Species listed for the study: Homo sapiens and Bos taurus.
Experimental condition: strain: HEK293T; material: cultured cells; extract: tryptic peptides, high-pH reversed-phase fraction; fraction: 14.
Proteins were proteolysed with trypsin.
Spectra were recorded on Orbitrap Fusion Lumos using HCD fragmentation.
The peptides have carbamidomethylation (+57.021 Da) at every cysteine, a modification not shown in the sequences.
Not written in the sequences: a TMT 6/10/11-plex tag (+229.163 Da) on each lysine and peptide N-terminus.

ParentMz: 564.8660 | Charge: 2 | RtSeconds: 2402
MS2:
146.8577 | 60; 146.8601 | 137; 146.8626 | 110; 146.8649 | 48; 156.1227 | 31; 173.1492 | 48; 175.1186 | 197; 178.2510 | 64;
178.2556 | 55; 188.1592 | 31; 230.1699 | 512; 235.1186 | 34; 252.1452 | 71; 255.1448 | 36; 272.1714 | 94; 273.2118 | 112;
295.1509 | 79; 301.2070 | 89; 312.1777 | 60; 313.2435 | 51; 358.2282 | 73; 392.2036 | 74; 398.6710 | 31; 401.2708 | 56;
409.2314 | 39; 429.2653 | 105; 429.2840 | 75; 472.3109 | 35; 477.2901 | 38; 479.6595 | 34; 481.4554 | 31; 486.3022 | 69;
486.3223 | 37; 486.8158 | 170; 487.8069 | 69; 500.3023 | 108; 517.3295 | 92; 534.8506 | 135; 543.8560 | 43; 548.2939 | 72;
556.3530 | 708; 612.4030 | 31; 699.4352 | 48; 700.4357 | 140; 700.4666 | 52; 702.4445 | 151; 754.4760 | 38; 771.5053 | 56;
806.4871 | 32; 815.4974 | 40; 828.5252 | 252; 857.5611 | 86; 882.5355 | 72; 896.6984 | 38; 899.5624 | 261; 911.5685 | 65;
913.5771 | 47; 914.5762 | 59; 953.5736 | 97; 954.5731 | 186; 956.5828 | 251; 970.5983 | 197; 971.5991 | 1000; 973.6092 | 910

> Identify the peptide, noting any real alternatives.
AGAAKPR, confident

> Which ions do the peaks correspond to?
{"175.1186": "y1", "272.1714": "y2", "700.4666": "y4", "771.5053": "y5", "828.5252": "y6", "301.2070": "b1", "358.2282": "b2", "429.2653": "b3", "500.3023": "b4", "857.5611": "b5", "429.2840": "b5(2+)", "255.1448": "y2-NH3", "612.4030": "y3-NH3", "754.4760": "y5-NH3", "273.2118": "a1", "401.2708": "a3", "472.3109": "a4", "556.3530": "p-NH3(2+)", "230.1699": "cleaved tag"}

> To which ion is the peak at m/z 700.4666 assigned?
m/z 700.4666 = y4; the last 4 residues (AKPR), charge 1+.